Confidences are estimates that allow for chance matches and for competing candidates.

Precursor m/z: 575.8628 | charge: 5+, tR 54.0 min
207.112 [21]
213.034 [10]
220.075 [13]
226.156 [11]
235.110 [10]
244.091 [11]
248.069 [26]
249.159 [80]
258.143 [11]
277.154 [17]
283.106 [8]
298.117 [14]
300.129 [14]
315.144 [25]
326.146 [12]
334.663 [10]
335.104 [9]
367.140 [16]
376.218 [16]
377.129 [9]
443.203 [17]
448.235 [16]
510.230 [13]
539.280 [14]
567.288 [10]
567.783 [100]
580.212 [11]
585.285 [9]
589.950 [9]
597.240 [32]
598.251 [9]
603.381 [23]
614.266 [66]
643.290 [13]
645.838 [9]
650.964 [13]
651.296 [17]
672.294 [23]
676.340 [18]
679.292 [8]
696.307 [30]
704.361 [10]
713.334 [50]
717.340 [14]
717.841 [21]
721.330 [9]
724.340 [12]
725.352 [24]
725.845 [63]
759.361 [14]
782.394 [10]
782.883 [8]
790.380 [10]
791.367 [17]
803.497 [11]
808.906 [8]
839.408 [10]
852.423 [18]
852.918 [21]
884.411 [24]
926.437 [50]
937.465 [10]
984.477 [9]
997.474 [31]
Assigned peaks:
376.218 y3 +TQK
539.280 y4 +Y
676.340 y5 +H
790.380 y6 +N
984.477 y7 +H[+57.0215]
717.841 y11^2
791.367 y12^2 +M[+15.9949]
884.411 y14^2 +SV
589.950 y14^3
643.290 y15^3 +C[+57.0215]
672.294 y16^3 +S
721.330 y17^3 +F
315.144 b2 +WQ
258.143 y2-NH3
759.361 y12-CH4SO^2
298.117 b2-NH3
597.240 b5-H2O
696.307 b6-H2O
335.104 internal SC[+57.0215]S
Potential peptides: {"WQEGNVFSC[+57.0215]SVM[+15.9949]HEALH[+57.0215]NHYTQK": "65%", "WQEGNVFSC[+57.0215]SVM[+15.9949]H[+57.0215]EALHNHYTQK": "10%", "WQEGNVFSC[+57.0215]SVM[+15.9949]HE[+57.0215]ALHNHYTQK": "5%", "WQEGNVFSC[+57.0215]SVMH[+15.9949]EALH[+57.0215]NHYTQK": "5%"}
Protein: Immunoglobulin heavy constant gamma 4 (IGHG4, P01861)
Position in protein: 297-319
Taxon: Homo sapiens
Measured neutral mass: 2874.278 Da

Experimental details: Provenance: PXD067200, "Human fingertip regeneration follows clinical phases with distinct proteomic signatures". Sample origin: Homo sapiens. Experimental condition: material: wound fluid; clinical group: fingertip amputation wound; treatment: silicone finger cap. The peptides result from digestion with trypsin. The mass spectrometer used for acquisition was Q Exactive HF.